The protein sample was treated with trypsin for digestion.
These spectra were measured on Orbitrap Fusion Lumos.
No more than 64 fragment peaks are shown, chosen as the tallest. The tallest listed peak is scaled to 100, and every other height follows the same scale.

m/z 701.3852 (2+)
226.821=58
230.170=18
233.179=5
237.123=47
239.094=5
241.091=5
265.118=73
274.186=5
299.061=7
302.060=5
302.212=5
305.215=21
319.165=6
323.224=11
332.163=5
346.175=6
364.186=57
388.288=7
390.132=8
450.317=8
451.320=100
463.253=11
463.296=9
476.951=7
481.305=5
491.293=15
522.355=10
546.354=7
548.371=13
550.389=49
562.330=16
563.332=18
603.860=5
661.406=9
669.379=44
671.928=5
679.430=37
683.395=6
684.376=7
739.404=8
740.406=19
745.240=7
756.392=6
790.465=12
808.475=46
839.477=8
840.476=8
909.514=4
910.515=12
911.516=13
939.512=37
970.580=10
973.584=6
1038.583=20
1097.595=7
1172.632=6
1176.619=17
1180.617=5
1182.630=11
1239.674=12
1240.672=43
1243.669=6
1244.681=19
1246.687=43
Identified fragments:
- 451.32: y1
- 550.39: y2
- 679.43: y3
- 808.48: y4
- 939.51: y5
- 1038.58: y6
- 265.12: b2
- 364.19: b3
- 463.25: b4
- 790.47: y4-H2O
- 346.18: b3-H2O
- 237.12: a2
- 390.13: MEE internal
- 305.22: tag ion
Matches:
* TYVVMEEVK[+304.2071] - high
Modifications: a TMTpro tag on K9
Elemental formula: C57[13C]7H105N11[15N]2O19S
Calculated monoisotopic mass: 1400.7546 Da
Precursor mass error: +0.9 ppm
Intensity explained: 47%
Residues whose order the peaks leave open: T1-Y2